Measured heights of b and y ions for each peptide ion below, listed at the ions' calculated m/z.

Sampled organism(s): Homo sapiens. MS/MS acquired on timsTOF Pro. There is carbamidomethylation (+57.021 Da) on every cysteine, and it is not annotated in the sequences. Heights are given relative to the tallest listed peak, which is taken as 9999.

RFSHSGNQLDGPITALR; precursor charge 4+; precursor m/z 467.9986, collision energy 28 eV
<pre>
[288.203, 3034] y2
[393.686, 4975] b7++
[457.715, 8110] b8++
[460.288, 9999] y4
[514.257, 5673] b9++
[528.268, 3283] b4
[571.771, 4975] b10++
[573.372, 1294] y5
[600.281, 6269] b11++
[615.300, 4228] b5
[670.425, 2737] y6
[672.321, 2685] b6
[727.446, 3730] y7
[786.364, 4030] b7
[842.473, 2438] y8
</pre>

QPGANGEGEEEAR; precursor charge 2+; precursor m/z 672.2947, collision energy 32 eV
<pre>
[246.156, 5620] y2
[504.241, 9999] y4
[633.284, 4101] y5
[690.305, 4792] y6
[819.348, 2534] y7
[840.348, 876] b9
[876.369, 3733] y8
[990.412, 2673] y9
[1215.524, 3640] y12
</pre>

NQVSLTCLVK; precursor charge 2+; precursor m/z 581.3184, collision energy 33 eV
<pre>
[243.109, 1616] b2
[246.181, 98] y2
[342.177, 718] b3
[359.265, 925] y3
[429.209, 200] b4
[519.296, 1235] y4
[542.293, 146] b5
[620.344, 2885] y5
[643.341, 141] b6
[733.428, 1666] y6
[803.372, 94] b7
[820.460, 9999] y7
[916.456, 78] b8
[919.528, 5854] y8
[1015.524, 25] b9
[1047.587, 123] y9
</pre>

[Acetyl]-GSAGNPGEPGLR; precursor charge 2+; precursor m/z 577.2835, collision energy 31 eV
<pre>
[288.203, 3542] y2
[315.130, 3447] b4
[526.226, 3689] b6
[628.341, 3203] y6
[839.437, 2524] y8
[896.458, 9999] y9
</pre>

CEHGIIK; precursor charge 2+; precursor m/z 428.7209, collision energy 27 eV
<pre>
[260.197, 6518] y2
[427.139, 3603] b3
[430.302, 2312] y4
[484.161, 9999] b4
[567.361, 2702] y5
[597.245, 3393] b5
[696.404, 1321] y6
[710.329, 2102] b6
</pre>

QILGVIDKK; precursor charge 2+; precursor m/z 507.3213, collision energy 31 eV
<pre>
[275.208, 5234] y2
[390.235, 3769] y3
[412.255, 7226] b4
[503.319, 7695] y4
[602.387, 4921] y5
[659.409, 8168] y6
[772.493, 9999] y7
[867.530, 524] b8
[885.577, 3193] y8
</pre>

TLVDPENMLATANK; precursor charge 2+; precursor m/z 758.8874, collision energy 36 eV
<pre>
[314.207, 9999] b3
[429.234, 5239] b4
[433.241, 7821] y4
[617.362, 6122] y6
[748.402, 3808] y7
[862.445, 3674] y8
[1013.497, 5444] b9
[1088.541, 8232] y10
[1203.567, 3469] y11
[1302.636, 3130] y12
</pre>

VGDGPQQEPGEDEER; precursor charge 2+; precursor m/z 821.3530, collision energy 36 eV
<pre>
[304.162, 5493] y2
[433.204, 3217] y3
[548.231, 4209] y4
[554.257, 5200] b6
[677.274, 7968] y5
[682.315, 2722] b7
[734.295, 2030] y6
[811.358, 4306] b8
[831.348, 9999] y7
[960.391, 6039] y8
[965.432, 4157] b10
[1088.449, 2376] y9
[1094.475, 1782] b11
[1216.508, 2475] y10
[1313.560, 2573] y11
</pre>

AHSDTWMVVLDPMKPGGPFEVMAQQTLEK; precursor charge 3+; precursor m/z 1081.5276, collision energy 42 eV
<pre>
[209.103, 9750] b2
[512.210, 5839] b5
[698.289, 4658] b6
[710.861, 9999] y12++
[806.387, 9936] b14++
[817.441, 3913] y7
[829.330, 6459] b7
[880.456, 7392] y16++
[928.398, 7206] b8
[948.482, 1242] y8
[994.503, 4843] y18++
[1027.467, 3479] b9
[1033.995, 559] b19++
[1108.558, 6332] y20++
[1207.627, 5029] y22++
[1249.089, 4038] b23++
[1255.578, 4782] b11
[1273.147, 6772] y23++
[1474.224, 6523] y26++
[1517.740, 1925] y27++
[1534.757, 5278] y14
</pre>

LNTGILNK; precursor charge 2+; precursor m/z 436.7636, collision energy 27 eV
<pre>
[261.156, 1842] y2
[329.182, 3354] b3
[374.240, 3420] y3
[386.203, 5165] b4
[487.324, 4770] y4
[499.287, 2434] b5
[544.345, 5395] y5
[645.393, 9999] y6
[759.436, 4472] y7
</pre>

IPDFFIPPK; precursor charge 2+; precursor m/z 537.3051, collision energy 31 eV
<pre>
[211.144, 9999] b2
[620.308, 8534] b5
[748.439, 6747] y6
[830.445, 732] b7
[960.519, 2032] y8
</pre>

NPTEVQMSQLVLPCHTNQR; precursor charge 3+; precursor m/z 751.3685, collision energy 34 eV
<pre>
[442.193, 5336] b4
[456.709, 6552] y7++
[513.251, 7704] y8++
[518.268, 4121] y4
[541.262, 7026] b5
[562.785, 4931] y9++
[683.356, 7026] y11++
[792.393, 4121] y13++
[856.422, 9457] y14++
[905.956, 8241] y15++
[912.410, 5947] y7
[918.443, 4594] b16++
[970.477, 5878] y16++
[1015.451, 3379] b9
[1021.001, 6015] y17++
[1025.495, 9052] y8
[1124.563, 9999] y9
[1128.535, 6552] b10
</pre>